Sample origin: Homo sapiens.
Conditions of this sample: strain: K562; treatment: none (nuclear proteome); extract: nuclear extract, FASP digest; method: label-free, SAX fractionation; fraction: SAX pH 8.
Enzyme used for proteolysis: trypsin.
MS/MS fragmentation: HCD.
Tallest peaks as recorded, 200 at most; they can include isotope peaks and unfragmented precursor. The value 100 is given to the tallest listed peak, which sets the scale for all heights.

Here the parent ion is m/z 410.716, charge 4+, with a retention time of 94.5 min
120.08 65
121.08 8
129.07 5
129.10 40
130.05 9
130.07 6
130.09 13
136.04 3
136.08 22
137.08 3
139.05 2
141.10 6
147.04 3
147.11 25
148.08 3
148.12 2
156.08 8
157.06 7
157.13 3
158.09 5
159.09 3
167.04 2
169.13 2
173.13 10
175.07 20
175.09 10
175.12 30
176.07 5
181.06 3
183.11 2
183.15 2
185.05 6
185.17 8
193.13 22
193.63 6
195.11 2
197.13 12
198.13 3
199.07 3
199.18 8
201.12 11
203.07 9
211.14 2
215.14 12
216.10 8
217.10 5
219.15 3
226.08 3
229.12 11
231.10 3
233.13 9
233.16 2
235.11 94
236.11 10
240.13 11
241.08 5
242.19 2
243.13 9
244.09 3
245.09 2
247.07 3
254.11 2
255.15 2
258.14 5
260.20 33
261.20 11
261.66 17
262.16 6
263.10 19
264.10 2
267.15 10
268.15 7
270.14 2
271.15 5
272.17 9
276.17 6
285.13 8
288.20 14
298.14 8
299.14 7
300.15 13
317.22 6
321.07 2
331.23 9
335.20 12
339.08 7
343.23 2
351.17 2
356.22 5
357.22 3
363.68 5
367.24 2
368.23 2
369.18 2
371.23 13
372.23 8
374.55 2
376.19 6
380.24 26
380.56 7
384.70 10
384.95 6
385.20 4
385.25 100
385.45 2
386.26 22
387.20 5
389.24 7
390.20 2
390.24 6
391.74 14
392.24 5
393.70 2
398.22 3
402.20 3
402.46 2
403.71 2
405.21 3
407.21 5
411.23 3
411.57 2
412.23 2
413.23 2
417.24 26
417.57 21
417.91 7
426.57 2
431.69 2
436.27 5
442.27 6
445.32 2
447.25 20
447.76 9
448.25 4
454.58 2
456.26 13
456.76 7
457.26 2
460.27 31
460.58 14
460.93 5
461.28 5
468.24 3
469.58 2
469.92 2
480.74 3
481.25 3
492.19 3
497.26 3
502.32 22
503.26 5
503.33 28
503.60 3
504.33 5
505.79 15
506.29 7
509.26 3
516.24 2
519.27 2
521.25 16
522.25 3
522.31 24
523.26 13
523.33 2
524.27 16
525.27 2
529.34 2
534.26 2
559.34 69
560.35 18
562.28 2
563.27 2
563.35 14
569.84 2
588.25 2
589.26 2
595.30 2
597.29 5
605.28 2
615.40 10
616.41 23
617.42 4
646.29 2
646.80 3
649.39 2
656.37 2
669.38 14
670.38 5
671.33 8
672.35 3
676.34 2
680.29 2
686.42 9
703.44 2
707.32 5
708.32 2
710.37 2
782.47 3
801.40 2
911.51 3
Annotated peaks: 385.25 is y3; 120.08 is immonium F; 175.12 is y1; 522.31 is y4; 386.26 is y3 isotope; 193.13 is y3^2+; 447.25 is y7-H2O^2+; 261.66 is y4^2+; 505.79 is y8^2+; 391.74 is y6^2+; 288.20 is y2; 669.38 is y5; 456.26 is y7^2+; 335.20 is y5^2+; 447.76 is y7-H2O^2+ isotope; 121.08 is immonium F isotope; 216.10 is a2; 456.76 is y7^2+ isotope; 506.29 is y8^2+ isotope; 193.63 is y3^2+ isotope; 262.16 is y4^2+ isotope; 158.09 is y1-NH3; 670.38 is y5 isotope; 392.24 is y6^2+ isotope; 244.09 is b2; 226.08 is b2-H2O; 398.22 is int. IFH; 911.51 is y7; 782.47 is y6; 569.84 is y9^2+; 457.26 is y7^2+ 2nd isotope; 367.24 is y3-H2O; 368.23 is y3-NH3
Putative IDs:
- NEEEKVEIFHPLR, confident
Monoisotopic mass: 1638.8366 Da
Bonds covered: 10 of 12
Protein match: Mitochondrial fission regulator 2 (MTFR2, Q6P444)
Location: 100-112
Order taken from the database: N1-E2